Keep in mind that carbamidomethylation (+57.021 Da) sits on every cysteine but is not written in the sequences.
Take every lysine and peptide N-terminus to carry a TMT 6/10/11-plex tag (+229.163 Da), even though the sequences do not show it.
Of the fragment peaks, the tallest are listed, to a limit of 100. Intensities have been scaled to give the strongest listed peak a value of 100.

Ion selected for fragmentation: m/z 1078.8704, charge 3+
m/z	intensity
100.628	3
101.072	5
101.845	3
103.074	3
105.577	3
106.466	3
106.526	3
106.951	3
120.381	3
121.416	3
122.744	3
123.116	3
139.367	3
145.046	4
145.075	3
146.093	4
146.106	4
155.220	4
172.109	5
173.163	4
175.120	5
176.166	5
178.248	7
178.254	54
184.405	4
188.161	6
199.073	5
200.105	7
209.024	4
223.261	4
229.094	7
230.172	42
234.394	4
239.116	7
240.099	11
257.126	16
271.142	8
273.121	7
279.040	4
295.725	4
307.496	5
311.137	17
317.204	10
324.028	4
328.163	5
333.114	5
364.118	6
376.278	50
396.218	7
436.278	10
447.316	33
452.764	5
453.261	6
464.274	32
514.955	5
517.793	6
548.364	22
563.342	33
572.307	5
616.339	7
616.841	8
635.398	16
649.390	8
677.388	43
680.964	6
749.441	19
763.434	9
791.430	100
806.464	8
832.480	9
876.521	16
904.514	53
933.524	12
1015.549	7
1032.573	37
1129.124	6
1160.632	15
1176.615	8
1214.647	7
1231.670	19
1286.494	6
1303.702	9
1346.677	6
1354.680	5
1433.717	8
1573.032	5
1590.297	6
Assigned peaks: y1 +K 376.278, y2 +A 447.316, y3 +T 548.364, y4 +S 635.398, y5 +N 749.441, b1 +S 317.204, b2 +F 464.274, b3 +V 563.342, b4 +N 677.388, b5 +N 791.430, b6 +I 904.514, b7 +Q 1032.573, b8 +Q 1160.632, b9 +A 1231.670, y6-CH4SO 832.480, y7-CH4SO 933.524, y9-CH4SO 1176.615, b7-NH3 1015.549, b9-NH3 1214.647, a2 436.278, a4 649.390, a5 763.434, a6 876.521, int. QA-CO 172.109, int. QA 200.105, int. NN 229.094, int. QQ 257.126, int. QAA 271.142, int. SGQ 273.121, int. VNN 328.163, int. SM(ox)E 364.118, imm Q 101.072, whole tag 230.172
Shortlist:
* SFVNNIQQAAVSGQSSM(ox)ENTM(ox)NSTAK | near certain
Theoretical neutral mass: 3233.5698 Da
Precursor error: +6.0 ppm
Matched intensity: 67%
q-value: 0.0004
Neutral mass: 3233.589 Da
Order not fixed by the main ion series: A10-M21

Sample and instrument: Organism(s): Desulfitobacterium hafniense DCB-2. Sample details: strain: DCB-2; material: cells; extract: OFF-Gel peptide fraction; fraction: 07. Proteins were cut into peptides with trypsin. Instrument: Orbitrap Fusion Lumos; fragmentation: HCD.